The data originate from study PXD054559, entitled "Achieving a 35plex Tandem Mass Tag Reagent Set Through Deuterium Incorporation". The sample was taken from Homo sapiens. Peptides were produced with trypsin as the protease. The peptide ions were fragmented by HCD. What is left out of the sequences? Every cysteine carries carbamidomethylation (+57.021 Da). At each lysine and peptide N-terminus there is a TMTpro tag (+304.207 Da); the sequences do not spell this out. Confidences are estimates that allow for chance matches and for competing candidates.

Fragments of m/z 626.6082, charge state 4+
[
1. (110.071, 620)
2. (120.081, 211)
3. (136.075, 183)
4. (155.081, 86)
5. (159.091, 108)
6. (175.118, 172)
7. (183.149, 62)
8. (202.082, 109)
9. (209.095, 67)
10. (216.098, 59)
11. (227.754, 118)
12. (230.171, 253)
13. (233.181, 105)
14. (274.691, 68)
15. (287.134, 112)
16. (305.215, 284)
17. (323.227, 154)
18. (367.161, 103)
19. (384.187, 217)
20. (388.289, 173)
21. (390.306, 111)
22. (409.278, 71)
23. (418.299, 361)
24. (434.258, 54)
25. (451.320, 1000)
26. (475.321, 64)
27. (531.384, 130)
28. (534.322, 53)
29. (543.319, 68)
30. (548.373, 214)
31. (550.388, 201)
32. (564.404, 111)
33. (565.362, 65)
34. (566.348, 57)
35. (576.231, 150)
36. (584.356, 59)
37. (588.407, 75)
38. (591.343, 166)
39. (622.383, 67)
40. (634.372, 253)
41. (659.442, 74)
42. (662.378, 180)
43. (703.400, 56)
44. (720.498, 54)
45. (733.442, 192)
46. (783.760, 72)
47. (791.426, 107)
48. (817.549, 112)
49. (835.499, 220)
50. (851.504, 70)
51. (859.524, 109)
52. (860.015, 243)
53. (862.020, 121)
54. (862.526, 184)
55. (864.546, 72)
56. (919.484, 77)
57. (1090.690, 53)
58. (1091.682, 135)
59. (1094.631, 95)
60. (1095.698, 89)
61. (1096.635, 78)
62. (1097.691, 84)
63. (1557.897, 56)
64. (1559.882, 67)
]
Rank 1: ASAGAEQTPGPLSQSPGLVK
How sure: 90%
Modified residues: only the fixed ones
Molecular formula: C97[13C]14H185N25[15N]4O35
Calculated monoisotopic mass: 2502.3939 Da
Precursor mass error: +3.9 ppm
Bond coverage: 9 of 19
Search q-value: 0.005
From protein: Histone-lysine N-methyltransferase, H3 lysine-36 specific (NSD1, Q96L73)
Location: 2559-2578
Organism: Homo sapiens
Order not fixed by the main ion series: A1-A3, T8-S15, G17-L18
Annotated peaks: 216.098 [internal SAG]; 287.134 [internal SAGA]; 305.215 [whole tag]; 384.187 [internal QTPG]; 409.278 [y5 2+]; 451.320 [y1]; 534.322 [b3]; 550.388 [y2]; 591.343 [b4]; 662.378 [b5]; 720.498 [y4]; 733.442 [y12-H2O 2+]; 791.426 [b6]; 817.549 [y5]; 919.484 [b7]